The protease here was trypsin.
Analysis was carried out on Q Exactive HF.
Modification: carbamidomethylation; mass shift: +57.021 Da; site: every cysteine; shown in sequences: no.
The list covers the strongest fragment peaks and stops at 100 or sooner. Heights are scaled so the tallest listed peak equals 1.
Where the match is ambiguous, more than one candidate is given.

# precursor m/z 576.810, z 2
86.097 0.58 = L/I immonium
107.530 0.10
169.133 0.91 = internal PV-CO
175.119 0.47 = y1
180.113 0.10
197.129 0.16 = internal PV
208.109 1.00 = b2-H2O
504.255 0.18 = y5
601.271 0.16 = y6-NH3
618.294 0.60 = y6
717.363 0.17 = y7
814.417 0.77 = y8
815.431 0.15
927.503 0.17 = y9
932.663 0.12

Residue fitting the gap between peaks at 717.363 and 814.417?
The spacing of 97.054 matches proline (P), whose residue mass is 97.053.

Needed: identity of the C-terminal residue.
The residue is arginine (R).

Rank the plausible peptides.
QPLPVNGSANR
Conf.: 99%
Other candidates: none close

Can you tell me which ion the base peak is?
Assignment for m/z 208.109: b2-H2O, i.e. the first 2 residues (QP), charge 1+ after loss of water.

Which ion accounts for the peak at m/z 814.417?
That's y8 at m/z 814.417, in other words the last 8 residues (PVNGSANR), charge 1+.

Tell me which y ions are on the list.
y1, y5, y6, y7, y8 and y9.